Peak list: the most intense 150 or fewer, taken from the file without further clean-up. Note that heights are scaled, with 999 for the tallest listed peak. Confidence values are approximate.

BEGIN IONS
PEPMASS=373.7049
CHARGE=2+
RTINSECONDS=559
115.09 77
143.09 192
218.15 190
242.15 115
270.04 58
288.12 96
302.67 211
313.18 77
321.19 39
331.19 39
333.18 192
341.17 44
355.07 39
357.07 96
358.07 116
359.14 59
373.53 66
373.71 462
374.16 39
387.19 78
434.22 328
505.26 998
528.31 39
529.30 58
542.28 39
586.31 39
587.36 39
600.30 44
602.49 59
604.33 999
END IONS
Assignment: AAVATDAK, very high, 99%
PTMs: none
Formula: C31H55N9O12
Theoretical neutral mass: 745.3970 Da
Precursor mass error: -2.4 ppm
Matched intensity: 70%
Protein: Glutathione hydrolase 1 proenzyme (Ggt1, Q60928)
Location: 40-47
Species: Mus musculus
Stretches of unproven order: none
Labelled peaks: 218.15 = y2; 333.18 = y3; 434.22 = y4; 505.26 = y5; 604.33 = y6; 302.67 = y6^2; 242.15 = b3; 313.18 = b4; 600.30 = b7; 586.31 = y6-H2O; 115.09 = a2; 288.12 = int. ATD; 387.19 = int. VATD

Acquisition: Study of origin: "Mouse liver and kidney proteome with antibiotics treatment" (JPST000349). This one is from Mus musculus. The protease used was trypsin. The measurements were made on TripleTOF 5600.